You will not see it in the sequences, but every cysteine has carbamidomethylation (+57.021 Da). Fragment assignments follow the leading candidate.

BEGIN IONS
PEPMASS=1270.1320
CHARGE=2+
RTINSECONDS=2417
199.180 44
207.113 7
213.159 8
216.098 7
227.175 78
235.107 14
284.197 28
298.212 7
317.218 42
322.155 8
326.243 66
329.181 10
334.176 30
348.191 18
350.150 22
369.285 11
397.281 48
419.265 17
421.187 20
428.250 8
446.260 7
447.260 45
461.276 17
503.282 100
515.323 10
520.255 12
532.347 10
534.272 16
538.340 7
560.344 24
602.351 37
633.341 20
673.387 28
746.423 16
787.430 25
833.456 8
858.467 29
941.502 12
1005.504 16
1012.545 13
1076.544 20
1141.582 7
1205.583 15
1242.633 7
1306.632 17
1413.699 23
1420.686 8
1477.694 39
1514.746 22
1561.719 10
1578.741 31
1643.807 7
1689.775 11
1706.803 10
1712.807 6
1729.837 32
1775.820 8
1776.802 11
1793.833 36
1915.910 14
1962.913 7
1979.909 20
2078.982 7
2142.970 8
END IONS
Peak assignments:
* 317.218 = y3 +GIK
* 446.260 = y4 +E
* 503.282 = y5 +G
* 602.351 = y6 +V
* 673.387 = y7 +A
* 787.430 = y8 +N
* 858.467 = y9 +A
* 1005.504 = y10 +M[Oxidation]
* 1076.544 = y11 +A
* 1205.583 = y12 +E
* 1306.632 = y13 +T
* 1477.694 = y15 +GN
* 1578.741 = y16 +T
* 1706.803 = y17 +Q
* 1793.833 = y18 +S
* 1979.909 = y19 +W
* 2142.970 = y20 +Y
* 227.175 = b2 +II
* 326.243 = b3 +V
* 397.281 = b4 +A
* 560.344 = b5 +Y
* 746.423 = b6 +W
* 833.456 = b7 +S
* 428.250 = y4-H2O
* 941.502 = y10-CH4SO
* 1012.545 = y11-CH4SO
* 1141.582 = y12-CH4SO
* 1242.633 = y13-CH4SO
* 1413.699 = y15-CH4SO
* 1514.746 = y16-CH4SO
* 1561.719 = y16-NH3
* 1689.775 = y17-NH3
* 1729.837 = y18-CH4SO
* 1775.820 = y18-H2O
* 1776.802 = y18-NH3
* 1915.910 = y19-CH4SO
* 2078.982 = y20-CH4SO
* 199.180 = a2
* 369.285 = a4
* 532.347 = a5
* 207.113 = int AY-CO
* 213.159 = int IV
* 216.098 = int SQ
* 235.107 = int AY
* 284.197 = int IVA
* 322.155 = int YW-CO
* 334.176 = int VAY
* 350.150 = int YW
* 421.187 = int AYW
* 447.260 = int IVAY
* 520.255 = int VAYW
Putative peptide: IIVAYWSQTGNTEAM[Oxidation]ANAVGEGIK
P(correct): 99%
Mods: oxidation on M15
Elemental formula: C111H175N29O37S
Monoisotopic mass: 2538.2424 Da
Precursor error: +2.8 ppm
Explained intensity: 89%
Cleavages seen: 19 of 23

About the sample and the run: This one is from Roseburia intestinalis L1-82. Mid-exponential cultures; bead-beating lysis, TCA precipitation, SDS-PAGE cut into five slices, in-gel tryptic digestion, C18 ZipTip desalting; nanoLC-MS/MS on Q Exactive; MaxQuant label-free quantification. The sample: strain: L1-82; genome: PRJNA30005; medium: YCFA with 0.5% glucose; time: mid-exponential phase. The digesting enzyme was trypsin. MS instrument: Q Exactive | fragmentation: HCD.